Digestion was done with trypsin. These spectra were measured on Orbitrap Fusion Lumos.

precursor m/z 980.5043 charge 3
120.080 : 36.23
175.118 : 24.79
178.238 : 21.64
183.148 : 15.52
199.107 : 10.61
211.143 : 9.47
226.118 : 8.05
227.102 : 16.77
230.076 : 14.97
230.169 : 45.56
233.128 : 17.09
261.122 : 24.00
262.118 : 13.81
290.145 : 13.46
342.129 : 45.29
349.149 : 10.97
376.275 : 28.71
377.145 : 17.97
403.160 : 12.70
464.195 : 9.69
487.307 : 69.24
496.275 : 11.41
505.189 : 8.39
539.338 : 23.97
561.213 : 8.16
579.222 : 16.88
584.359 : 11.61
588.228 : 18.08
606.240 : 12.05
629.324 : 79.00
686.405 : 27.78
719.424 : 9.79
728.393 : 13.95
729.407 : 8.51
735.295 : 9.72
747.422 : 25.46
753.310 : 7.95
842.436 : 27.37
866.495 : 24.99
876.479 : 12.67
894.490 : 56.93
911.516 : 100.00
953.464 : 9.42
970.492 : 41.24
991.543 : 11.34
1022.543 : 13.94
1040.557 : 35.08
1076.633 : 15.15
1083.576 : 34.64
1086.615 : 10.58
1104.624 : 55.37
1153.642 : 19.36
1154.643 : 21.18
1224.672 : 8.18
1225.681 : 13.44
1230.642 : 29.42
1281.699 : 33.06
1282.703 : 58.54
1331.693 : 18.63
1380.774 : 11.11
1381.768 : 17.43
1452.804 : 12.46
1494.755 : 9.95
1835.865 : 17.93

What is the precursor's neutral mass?
Subtract 1.00728 from the m/z and multiply the result by 3: 2938.491 Da.

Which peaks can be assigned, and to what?
175.118 [y1], 290.145 [y2], 629.324 [y5], 728.393 [y6], 842.436 [y7], 970.492 [y8], 1083.576 [y9], 1230.642 [y10], 1331.693 [y11], 1494.755 [y12], 1835.865 [y15], 487.307 [b2], 584.359 [b3], 747.422 [b4], 894.490 [b5], 991.543 [b6], 496.275 [b6++], 1104.624 [b7], 953.464 [y8-NH3], 729.407 [b4-H2O], 876.479 [b5-H2O], 1086.615 [b7-H2O], 719.424 [a4], 866.495 [a5], 1076.633 [a7], 183.148 [internal PI-CO], 199.107 [internal PE-CO], 211.143 [internal PI], 227.102 [internal PE], 233.128 [internal PY-CO], 261.122 [internal PY], 342.129 [internal PED], 505.189 [internal PEDY], 606.240 [internal PEDYT], 753.310 [internal PEDYTF], 120.080 [immonium F], 230.169 [whole tag]

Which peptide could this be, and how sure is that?
1. EK(+229.16)PYFPIPEDYTFIQNVPLEDR (0.99)